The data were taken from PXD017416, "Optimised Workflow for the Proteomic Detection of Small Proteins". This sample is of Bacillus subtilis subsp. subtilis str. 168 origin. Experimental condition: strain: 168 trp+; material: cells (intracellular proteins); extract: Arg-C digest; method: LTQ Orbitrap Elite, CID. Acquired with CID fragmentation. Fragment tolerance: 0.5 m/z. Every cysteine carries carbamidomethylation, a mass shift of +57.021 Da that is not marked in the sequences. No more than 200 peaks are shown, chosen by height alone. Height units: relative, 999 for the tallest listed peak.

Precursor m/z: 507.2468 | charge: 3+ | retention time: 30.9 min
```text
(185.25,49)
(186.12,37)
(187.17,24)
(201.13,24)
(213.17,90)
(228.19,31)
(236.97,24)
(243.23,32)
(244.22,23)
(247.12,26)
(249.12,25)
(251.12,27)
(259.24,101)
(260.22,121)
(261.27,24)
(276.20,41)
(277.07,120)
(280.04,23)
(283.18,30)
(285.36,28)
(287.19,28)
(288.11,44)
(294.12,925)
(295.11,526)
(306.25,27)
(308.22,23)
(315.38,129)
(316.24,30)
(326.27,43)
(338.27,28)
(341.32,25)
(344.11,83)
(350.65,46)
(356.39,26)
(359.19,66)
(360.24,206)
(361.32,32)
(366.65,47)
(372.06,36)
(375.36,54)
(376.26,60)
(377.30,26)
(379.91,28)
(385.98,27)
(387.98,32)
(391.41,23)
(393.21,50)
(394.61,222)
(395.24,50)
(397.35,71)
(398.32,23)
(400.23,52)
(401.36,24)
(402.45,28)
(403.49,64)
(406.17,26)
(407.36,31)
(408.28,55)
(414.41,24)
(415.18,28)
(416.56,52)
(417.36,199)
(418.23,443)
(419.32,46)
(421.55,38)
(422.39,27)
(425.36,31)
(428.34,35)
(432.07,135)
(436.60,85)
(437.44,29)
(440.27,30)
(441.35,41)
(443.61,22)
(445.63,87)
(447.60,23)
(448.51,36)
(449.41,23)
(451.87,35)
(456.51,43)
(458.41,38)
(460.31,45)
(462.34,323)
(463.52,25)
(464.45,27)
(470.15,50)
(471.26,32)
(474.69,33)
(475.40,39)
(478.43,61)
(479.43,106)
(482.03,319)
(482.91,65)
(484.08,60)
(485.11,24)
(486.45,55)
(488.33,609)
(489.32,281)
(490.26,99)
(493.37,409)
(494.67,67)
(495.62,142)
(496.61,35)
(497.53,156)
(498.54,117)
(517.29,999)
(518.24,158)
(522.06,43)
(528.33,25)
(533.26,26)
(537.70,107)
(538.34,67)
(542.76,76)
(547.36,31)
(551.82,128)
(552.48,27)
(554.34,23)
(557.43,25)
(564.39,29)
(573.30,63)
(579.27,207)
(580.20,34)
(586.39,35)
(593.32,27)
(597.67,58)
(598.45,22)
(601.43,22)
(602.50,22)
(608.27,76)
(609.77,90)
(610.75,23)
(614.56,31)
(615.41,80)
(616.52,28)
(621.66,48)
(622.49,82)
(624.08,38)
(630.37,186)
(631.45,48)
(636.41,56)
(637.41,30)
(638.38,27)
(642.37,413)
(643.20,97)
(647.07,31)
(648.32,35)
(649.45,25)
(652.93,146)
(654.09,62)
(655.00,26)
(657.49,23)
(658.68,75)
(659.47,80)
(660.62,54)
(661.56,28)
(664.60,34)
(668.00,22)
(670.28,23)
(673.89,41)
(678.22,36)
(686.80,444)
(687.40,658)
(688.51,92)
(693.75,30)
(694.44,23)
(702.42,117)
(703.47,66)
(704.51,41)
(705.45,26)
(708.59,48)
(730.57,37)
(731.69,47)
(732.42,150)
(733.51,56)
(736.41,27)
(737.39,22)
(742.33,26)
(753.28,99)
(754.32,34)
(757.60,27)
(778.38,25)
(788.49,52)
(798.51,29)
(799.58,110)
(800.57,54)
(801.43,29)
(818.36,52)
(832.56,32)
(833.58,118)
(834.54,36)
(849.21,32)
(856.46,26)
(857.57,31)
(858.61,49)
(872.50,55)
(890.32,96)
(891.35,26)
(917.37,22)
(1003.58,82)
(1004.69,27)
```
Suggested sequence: GKMDGGWTGIVNER, probability 99%
Error: -4.2 ppm | Backbone bonds with an ion: 6 of 13
Peaks accounted for:
259.24	y(4)^2+
394.61	y(7)^2+
417.36	b(8)^2+
418.23	y(3)
419.32	y(3) isotope
432.07	b(4)
445.63	b(9)^2+
493.37	b(10)-18^2+
517.29	y(4)
518.24	y(4) isotope
551.82	b(11)^2+
630.37	y(5)
631.45	y(5) isotope
687.40	y(6)
688.51	y(6) isotope
788.49	y(7)
890.32	b(9)
891.35	b(9) isotope
1003.58	b(10)
1004.69	b(10) isotope